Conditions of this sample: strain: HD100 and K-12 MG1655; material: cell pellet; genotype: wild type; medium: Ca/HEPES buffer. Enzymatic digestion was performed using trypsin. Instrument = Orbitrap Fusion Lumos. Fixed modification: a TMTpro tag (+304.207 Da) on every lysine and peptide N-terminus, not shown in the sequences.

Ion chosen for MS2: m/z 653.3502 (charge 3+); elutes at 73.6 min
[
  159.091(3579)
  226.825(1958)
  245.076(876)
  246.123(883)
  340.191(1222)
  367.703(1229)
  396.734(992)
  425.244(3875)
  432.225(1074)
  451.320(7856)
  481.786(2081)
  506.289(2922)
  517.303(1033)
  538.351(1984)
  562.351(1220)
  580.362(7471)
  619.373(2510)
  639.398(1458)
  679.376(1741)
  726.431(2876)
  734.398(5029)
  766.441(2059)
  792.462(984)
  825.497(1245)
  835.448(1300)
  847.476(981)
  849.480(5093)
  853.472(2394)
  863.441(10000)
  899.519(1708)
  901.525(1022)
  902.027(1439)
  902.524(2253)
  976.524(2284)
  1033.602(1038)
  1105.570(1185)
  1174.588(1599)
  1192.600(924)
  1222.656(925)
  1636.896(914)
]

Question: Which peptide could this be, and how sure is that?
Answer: SNLDELESWEK
Certainty: very high

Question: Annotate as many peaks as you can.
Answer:
* 863.441 = b5
* 451.320 = y1
* 580.362 = y2
* 734.398 = b4
* 159.091 = imm(W)
* 506.289 = b2
* 619.373 = b3
* 853.472 = y4
* 976.524 = b6
* 766.441 = y3
* 1174.588 = b8-H2O
* 835.448 = a5
* 562.351 = y2-H2O
* 1105.570 = b7
* 1192.600 = b8
* 245.076 = int DE

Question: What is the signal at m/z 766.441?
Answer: Peak at m/z 766.441, assigned y3: the last 3 residues (WEK), charge 1+.